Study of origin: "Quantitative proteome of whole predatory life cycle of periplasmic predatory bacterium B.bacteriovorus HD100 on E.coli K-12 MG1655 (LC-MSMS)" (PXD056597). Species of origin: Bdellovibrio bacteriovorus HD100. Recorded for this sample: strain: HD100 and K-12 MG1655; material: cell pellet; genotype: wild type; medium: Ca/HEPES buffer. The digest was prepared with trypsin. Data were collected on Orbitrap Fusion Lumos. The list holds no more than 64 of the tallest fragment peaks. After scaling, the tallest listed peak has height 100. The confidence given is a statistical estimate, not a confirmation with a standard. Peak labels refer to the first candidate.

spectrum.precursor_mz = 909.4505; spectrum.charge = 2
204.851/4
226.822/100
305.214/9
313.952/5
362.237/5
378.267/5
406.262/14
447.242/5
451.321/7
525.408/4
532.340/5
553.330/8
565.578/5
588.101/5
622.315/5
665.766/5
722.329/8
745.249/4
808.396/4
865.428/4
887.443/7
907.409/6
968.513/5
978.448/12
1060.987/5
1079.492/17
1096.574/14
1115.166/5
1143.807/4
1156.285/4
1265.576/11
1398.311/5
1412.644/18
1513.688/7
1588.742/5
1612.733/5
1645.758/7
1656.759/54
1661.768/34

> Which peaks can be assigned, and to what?
y5: 722.329
y7 +GQ: 907.409
y8 +A: 978.448
y9 +T: 1079.492
y10 +W: 1265.576
y11 +F: 1412.644
b1 +[TMTpro]-T: 406.262
b2 +F: 553.330
b6: 968.513
b7 +Q: 1096.574
a1: 378.267
cleaved tag: 305.214

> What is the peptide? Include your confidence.
[TMTpro]-TFWTAGQWMTER
P(correct): 99%